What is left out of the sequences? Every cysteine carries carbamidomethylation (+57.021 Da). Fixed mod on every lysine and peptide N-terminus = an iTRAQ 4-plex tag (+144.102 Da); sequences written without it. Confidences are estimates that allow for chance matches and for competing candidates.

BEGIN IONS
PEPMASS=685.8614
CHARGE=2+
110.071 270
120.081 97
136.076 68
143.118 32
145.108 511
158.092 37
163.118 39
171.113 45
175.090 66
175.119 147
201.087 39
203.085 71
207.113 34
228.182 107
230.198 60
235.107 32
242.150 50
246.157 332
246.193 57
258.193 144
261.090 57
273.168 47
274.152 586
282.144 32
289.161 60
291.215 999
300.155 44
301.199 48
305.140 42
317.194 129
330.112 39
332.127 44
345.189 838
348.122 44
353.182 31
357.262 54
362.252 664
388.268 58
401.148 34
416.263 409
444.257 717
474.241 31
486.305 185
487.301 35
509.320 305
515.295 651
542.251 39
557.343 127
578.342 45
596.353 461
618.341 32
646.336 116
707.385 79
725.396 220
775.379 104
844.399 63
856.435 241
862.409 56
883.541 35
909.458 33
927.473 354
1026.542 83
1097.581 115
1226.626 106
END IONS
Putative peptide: EAVAMESFAK
Probability: 99%
Competing matches: none close
PTMs: only the fixed ones | Elemental formula: C55[13C]6H99N13[15N]2O18S | Monoisotopic mass: 1369.7155 Da | Mass error: -5.3 ppm | Matched intensity: 82% | Bond coverage: 9 of 9 | Protein's organism: Mus musculus | Stretches of unproven order: none
Fragment assignments:
ion	m/z
y1	291.215
y2	362.252
y3	509.320
y4	596.353
y5	725.396
y6	856.435
y7	927.473
y8	1026.542
y9	1097.581
b1	274.152
b2	345.189
b3	444.257
b4	515.295
b5	646.336
b6	775.379
b7	862.409
y4-H2O	578.342
y5-H2O	707.385
y7-H2O	909.458
b7-H2O	844.399
a1	246.157
a2	317.194
a3	416.263
a4	487.301
a5	618.341
AV-CO internal	143.118
AV internal	171.113
AM-CO internal	175.090
AM internal	203.085
SF-CO internal	207.113
SF internal	235.107
AVA internal	242.150
ME internal	261.090
MES-H2O internal	330.112
AME internal	332.127
MES internal	348.122
immonium F	120.081
tag ion	145.108

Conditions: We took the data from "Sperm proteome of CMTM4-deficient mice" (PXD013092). The sample derives from Mus musculus. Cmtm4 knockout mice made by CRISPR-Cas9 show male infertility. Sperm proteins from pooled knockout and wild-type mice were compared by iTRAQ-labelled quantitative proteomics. The sample: material: sperm; itraq mix: Cmtm4 knockout and wild type. The protein sample was treated with trypsin for digestion. Spectra were acquired on Q Exactive.